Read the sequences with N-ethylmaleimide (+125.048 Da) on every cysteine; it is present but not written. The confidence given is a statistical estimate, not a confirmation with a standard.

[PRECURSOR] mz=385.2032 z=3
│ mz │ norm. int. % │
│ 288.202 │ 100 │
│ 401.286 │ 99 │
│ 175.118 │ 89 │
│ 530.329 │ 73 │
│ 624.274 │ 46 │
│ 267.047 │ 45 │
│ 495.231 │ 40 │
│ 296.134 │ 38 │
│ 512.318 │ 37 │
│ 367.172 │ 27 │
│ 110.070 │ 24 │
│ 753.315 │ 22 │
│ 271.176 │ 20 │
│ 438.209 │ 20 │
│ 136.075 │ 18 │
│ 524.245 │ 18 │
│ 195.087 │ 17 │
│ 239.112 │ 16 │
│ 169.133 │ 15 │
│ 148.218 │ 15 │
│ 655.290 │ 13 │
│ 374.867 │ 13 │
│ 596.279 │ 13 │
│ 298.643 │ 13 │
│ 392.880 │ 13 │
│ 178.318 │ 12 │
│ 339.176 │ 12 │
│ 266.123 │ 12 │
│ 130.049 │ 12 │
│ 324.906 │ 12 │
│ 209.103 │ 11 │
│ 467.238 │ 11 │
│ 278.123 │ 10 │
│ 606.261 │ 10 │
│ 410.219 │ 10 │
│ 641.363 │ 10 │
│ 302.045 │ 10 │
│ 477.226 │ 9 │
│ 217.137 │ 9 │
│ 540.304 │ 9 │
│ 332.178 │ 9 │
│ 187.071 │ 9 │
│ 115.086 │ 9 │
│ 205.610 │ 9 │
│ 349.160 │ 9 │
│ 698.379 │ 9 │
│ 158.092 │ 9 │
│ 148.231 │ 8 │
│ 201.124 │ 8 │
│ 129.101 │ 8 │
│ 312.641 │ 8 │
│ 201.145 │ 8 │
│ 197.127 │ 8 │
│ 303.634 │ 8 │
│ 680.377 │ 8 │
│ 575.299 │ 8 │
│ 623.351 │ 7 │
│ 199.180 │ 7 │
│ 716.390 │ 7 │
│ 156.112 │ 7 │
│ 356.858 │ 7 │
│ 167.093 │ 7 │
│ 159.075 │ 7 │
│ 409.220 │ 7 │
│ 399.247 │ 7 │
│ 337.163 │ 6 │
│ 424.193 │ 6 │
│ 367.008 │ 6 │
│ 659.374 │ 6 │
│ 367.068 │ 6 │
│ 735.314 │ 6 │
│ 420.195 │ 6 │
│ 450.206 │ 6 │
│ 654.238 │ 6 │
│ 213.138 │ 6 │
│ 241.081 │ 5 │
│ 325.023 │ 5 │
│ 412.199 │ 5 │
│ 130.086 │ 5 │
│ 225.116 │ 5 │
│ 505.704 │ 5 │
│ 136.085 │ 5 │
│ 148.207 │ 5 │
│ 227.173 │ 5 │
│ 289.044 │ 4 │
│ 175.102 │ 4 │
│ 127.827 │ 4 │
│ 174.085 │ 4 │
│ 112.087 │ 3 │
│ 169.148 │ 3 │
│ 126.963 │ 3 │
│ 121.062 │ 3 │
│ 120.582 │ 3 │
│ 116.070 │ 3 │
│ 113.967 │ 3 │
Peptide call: TGHAAGEELLR
Probability correct: 99%
Lower-ranked matches: none found
Modified residues: none; Chemical formula: C48H80N16O17; Mass error: -0.8 ppm; Share of listed intensity explained: 65%; Backbone bonds with an ion: 9 of 10; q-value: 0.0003; Neutral mass: 1152.588 Da; Stretches of unproven order: T1-G2
Identified fragments:
110.070 → H immonium
112.087 → R-NH3 immonium
158.092 → y1-NH3+
159.075 → b2+
167.093 → GH-CO internal
175.118 → y1+
187.071 → GE internal
195.087 → GH internal
199.180 → LL-CO internal
201.145 → y3++
209.103 → HA internal
227.173 → LL internal
239.112 → b6-H2O++
266.123 → GHA internal
271.176 → y2-NH3+
278.123 → b3-H2O+
288.202 → y2+
296.134 → b3+
303.634 → b7-H2O++
312.641 → b7++
337.163 → GHAA internal
339.176 → a4+
349.160 → b4-H2O+
367.172 → b4+
401.286 → y3+
420.195 → b5-H2O+
438.209 → b5+
467.238 → a6+
495.231 → b6+
512.318 → y4-H2O+
530.329 → y4+
596.279 → a7+
606.261 → b7-H2O+
624.274 → b7+
641.363 → y5-H2O+
659.374 → y5+
698.379 → y6-H2O+
716.390 → y6+
753.315 → b8+

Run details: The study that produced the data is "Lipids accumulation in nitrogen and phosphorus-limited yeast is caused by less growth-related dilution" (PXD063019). The study covers Yarrowia lipolytica and Rhodotorula toruloides. The sample: strain: IFO0880; material: cells; method: label-free data-dependent acquisition, Orbitrap Fusion Lumos. Proteins were cut into peptides with trypsin. Fragmented by HCD.